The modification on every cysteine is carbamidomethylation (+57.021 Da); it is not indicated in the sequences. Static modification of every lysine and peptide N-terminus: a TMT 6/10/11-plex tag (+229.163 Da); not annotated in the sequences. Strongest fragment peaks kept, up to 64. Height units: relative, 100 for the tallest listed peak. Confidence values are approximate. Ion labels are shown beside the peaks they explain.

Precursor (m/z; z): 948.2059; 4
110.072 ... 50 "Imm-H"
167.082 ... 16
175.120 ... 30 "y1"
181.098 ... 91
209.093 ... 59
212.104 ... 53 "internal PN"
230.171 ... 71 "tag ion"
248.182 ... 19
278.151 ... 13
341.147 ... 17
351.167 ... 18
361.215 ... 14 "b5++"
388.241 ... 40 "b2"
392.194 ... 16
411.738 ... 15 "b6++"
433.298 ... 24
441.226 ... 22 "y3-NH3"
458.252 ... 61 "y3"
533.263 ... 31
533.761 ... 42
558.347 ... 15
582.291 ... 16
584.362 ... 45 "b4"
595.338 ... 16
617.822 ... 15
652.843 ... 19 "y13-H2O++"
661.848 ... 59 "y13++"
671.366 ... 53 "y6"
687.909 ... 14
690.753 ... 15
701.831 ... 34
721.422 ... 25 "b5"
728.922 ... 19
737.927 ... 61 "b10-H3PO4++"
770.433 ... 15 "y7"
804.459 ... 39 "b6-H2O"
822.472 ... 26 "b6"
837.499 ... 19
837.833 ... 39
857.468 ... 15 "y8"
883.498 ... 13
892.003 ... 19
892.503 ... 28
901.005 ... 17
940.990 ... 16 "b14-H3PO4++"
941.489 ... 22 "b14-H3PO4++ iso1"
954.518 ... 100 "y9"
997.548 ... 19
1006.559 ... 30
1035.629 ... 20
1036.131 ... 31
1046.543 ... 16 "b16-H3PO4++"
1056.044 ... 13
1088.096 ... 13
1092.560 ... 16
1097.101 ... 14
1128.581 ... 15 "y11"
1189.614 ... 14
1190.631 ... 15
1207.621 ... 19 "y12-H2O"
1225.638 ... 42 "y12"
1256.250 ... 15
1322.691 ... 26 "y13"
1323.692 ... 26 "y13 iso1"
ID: GTPVHTPKES[Phospho]PAGT[Phospho]PNPT[Phospho]PPSSPSVGGVPWR
Reliability: 0.95
Formula: C153[13C]8H254N41[15N]2O56P3; Calculated mass: 3788.7772 Da; Mass error: +4.6 ppm; Explained intensity: 55%; Bond coverage: 13 of 30; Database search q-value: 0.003; Protein's organism: Mus musculus; Neutral mass: 3788.794 Da

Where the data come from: Biological source: Mus musculus. Sample details: method: TMT labelled, phosphopeptide enrichment, LC-MS/MS. Proteins were digested with trypsin. Fragmentation type: HCD.